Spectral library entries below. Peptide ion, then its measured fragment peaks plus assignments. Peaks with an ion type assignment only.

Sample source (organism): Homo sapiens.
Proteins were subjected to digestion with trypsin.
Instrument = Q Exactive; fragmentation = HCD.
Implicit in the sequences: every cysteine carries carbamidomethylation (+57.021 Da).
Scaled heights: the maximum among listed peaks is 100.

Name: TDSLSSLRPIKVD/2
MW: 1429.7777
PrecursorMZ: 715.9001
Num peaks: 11
217.082 59 b2
233.114 31 y2
286.104 41 b3-H2O
304.115 55 b3
607.861 49 y11 2+
649.382 65 b12 2+
927.564 44 y8
1014.597 100 y9
1127.689 38 y10
1198.686 34 b11
1214.715 30 y11
Match probability: 99%